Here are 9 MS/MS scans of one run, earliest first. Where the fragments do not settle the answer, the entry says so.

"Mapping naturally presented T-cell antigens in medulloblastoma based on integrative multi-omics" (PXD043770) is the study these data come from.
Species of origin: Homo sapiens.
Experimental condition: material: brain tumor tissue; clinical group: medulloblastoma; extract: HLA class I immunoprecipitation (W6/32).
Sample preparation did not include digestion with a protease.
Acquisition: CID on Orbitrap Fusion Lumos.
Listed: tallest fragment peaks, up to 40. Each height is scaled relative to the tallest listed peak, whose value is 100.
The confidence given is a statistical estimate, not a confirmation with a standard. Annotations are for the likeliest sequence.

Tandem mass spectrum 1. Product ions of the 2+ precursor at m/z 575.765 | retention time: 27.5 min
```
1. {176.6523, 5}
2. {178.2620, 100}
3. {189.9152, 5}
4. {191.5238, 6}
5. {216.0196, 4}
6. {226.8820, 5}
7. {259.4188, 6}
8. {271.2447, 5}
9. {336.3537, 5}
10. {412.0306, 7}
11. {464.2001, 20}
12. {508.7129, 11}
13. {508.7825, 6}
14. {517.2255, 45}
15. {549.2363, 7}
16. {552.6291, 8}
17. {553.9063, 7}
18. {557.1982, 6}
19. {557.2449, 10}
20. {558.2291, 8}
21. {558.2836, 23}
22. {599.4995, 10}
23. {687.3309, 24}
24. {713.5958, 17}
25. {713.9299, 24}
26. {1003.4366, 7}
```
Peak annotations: nothing assigned
Peptide candidates: unknown

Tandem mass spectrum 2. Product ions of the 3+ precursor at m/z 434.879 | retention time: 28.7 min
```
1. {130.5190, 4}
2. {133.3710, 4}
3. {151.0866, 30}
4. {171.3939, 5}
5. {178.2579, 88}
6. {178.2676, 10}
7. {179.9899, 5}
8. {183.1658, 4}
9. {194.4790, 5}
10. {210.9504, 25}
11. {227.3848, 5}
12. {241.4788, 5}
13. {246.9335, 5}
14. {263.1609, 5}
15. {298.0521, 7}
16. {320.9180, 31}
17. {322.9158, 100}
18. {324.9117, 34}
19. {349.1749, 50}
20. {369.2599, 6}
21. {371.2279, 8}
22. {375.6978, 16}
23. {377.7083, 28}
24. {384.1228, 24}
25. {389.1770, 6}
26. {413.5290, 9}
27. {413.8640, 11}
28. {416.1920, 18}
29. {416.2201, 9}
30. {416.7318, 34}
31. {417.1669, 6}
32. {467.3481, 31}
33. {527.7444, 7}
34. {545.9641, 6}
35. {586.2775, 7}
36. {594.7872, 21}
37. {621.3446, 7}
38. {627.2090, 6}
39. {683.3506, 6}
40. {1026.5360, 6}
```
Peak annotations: nothing assigned
Peptide candidates: unidentified

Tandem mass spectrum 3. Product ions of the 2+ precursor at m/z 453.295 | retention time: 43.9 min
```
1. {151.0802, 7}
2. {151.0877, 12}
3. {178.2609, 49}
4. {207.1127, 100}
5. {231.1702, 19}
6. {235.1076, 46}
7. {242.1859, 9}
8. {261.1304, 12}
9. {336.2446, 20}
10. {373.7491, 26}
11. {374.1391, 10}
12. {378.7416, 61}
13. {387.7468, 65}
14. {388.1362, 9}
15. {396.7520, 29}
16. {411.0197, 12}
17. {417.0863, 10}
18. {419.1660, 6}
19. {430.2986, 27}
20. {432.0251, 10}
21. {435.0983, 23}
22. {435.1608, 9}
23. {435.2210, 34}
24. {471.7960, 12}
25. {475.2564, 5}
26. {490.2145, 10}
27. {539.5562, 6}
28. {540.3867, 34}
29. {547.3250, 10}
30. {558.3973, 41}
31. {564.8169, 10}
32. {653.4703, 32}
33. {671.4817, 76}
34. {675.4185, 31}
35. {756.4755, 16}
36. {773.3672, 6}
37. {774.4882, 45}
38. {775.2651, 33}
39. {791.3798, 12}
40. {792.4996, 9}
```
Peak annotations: 231.17: y2; 430.30: y4; 558.40: y5; 671.48: y6; 336.24: y6^2+; 235.11: b2; 547.33: b5; 675.42: b6; 774.49: b7; 387.75: b7^2+; 756.48: b7-H2O; 378.74: b7-H2O^2+; 207.11: a2; 242.19: internal-LK
Peptide candidates:
  SFLKAKVI - 98%
Modifications: none
Molecular formula: C44H76N10O10
Explained intensity: 57%
Backbone bonds with an ion: 6 of 7
Order not shown by the fragments: S1-F2

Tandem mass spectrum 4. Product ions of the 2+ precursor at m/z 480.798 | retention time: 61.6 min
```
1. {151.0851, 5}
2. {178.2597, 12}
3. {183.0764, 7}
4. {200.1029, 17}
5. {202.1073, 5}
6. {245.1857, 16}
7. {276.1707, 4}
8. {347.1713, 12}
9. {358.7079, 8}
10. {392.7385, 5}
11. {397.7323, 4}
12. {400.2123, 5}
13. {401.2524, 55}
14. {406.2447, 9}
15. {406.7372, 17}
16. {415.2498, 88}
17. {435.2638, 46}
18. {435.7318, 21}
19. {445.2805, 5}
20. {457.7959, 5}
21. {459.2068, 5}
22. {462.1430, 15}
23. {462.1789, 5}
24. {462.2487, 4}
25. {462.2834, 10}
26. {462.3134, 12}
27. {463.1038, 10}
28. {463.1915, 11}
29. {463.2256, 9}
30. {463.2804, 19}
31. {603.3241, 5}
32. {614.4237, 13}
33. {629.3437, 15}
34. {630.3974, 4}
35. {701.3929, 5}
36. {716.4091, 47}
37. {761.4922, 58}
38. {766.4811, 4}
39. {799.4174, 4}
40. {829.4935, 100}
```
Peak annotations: 245.19: y2; 614.42: y5; 761.49: y6; 445.28: y7^2+; 200.10: b2; 347.17: b3; 603.32: b5; 716.41: b6; 358.71: b6^2+; 829.49: b7; 415.25: b7^2+; 183.08: b2-NH3; 406.24: b7-H2O^2+; 406.74: b7-NH3^2+; 276.17: internal-FK
Peptide candidates:
  AQFKQLLI - 95%
Modifications: none
Molecular formula: C46H77N11O11
Explained intensity: 58%
Backbone bonds with an ion: 6 of 7
Order not shown by the fragments: K4-Q5

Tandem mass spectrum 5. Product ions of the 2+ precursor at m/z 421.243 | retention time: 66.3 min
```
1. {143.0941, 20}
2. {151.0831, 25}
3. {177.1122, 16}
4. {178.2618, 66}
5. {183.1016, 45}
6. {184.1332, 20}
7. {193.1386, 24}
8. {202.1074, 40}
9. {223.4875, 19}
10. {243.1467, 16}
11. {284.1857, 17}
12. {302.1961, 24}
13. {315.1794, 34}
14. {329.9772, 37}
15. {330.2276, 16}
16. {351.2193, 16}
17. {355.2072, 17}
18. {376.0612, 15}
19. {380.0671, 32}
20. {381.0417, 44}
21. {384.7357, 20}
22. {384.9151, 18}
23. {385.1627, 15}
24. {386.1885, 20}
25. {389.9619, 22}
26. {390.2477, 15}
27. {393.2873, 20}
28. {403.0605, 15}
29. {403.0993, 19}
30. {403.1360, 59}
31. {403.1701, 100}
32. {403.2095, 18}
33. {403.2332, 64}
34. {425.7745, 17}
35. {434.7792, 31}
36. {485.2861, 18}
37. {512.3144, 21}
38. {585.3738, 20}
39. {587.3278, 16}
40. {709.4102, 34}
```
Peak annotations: nothing assigned
Peptide candidates: unassigned

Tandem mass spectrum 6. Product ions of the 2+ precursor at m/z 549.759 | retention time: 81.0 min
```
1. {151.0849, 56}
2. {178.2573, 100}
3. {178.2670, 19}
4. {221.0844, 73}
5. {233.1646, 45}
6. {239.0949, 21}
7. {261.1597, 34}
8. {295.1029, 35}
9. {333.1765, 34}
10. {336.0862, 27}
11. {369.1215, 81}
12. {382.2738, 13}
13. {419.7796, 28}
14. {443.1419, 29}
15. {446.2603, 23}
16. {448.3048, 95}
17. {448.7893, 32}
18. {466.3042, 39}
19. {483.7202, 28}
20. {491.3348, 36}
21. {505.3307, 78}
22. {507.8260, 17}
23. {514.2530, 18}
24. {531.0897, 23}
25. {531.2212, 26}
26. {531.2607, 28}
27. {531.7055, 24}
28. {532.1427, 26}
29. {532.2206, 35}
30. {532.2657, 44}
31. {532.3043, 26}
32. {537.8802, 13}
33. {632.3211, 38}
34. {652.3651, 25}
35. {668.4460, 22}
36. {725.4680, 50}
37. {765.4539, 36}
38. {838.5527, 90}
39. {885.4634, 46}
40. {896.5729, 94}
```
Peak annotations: nothing assigned
Peptide candidates: no peptide assigned

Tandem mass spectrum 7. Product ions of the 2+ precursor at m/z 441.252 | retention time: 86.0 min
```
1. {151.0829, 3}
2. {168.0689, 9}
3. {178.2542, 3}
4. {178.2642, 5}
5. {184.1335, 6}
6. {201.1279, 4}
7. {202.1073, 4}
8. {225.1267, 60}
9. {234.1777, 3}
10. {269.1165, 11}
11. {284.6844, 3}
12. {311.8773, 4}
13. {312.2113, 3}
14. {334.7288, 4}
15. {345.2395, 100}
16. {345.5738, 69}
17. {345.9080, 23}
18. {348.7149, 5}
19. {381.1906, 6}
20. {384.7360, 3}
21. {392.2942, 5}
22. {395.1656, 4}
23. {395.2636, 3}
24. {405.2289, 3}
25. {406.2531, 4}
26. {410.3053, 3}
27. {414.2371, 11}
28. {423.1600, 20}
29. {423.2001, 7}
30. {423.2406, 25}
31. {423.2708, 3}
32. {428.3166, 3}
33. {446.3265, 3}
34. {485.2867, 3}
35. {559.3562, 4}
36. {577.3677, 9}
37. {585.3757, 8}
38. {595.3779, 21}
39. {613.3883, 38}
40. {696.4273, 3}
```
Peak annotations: nothing assigned
Peptide candidates: unidentified

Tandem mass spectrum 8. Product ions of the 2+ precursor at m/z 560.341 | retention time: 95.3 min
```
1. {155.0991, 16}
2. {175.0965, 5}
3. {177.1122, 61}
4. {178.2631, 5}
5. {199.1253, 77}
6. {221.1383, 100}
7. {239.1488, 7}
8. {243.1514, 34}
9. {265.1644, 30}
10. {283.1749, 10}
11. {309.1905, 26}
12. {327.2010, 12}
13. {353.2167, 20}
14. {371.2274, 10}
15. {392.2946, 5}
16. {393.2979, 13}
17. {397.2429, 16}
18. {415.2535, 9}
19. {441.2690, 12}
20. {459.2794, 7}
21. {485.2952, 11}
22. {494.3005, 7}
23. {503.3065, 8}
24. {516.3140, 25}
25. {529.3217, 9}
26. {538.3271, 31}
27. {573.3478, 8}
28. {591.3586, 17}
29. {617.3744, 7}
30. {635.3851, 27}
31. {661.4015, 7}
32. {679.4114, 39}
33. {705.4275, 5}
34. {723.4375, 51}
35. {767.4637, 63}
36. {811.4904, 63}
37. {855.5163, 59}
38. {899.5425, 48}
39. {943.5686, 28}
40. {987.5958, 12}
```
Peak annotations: nothing assigned
Peptide candidates: unassigned

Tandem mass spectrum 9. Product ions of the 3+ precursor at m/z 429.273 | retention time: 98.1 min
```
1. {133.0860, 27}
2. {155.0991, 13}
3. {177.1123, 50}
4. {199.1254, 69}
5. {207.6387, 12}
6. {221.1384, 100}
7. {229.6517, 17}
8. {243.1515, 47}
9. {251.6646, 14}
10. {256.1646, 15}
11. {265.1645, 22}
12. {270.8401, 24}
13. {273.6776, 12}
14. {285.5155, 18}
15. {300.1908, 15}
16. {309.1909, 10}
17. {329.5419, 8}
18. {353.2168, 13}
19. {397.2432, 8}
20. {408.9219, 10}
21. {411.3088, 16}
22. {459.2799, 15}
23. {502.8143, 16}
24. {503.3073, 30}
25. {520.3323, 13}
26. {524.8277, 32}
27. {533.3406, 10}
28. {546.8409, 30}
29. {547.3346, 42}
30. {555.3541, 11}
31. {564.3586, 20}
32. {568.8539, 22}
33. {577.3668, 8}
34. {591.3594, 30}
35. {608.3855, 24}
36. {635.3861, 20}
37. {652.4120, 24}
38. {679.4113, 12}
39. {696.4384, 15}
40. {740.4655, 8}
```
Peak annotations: nothing assigned
Peptide candidates: no confident match